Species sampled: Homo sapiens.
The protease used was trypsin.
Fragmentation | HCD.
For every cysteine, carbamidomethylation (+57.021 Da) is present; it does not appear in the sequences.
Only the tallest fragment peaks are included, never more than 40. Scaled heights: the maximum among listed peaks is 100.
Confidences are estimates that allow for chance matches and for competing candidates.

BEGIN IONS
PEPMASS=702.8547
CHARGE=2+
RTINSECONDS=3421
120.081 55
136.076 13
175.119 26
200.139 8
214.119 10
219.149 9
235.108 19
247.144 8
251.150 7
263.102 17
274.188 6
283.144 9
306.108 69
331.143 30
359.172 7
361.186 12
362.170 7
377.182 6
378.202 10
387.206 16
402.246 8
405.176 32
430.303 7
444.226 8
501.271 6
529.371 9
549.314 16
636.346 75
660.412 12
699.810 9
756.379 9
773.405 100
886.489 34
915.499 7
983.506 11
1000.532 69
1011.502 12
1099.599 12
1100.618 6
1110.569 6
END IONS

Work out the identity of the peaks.
175.119 (y1), 274.188 (y2), 402.246 (y3), 549.314 (y4), 636.346 (y5), 773.405 (y6), 387.206 (y6^2+), 886.489 (y7), 1000.532 (y8), 1099.599 (y9), 306.108 (b2), 405.176 (b3), 756.379 (y6-NH3), 378.202 (y6-H2O^2+), 983.506 (y8-NH3), 377.182 (a3), 214.119 (VN internal), 219.149 (FV-CO internal), 235.108 (SF internal), 247.144 (FV internal), 251.150 (LH internal), 361.186 (FVN internal), 120.081 (immonium F)

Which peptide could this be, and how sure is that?
[+43.0058]-DFVNLHSFQVR
Probability: 99%

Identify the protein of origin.
Proto-oncogene vav (VAV1, P15498), residues 445 to 455.

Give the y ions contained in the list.
y1, y2, y3, y4, y5, y6, y7, y8 and y9.

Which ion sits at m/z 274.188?
At m/z 274.188 the ion is y2, which denotes the last 2 residues (VR), charge 1+.

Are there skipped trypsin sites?
None were missed.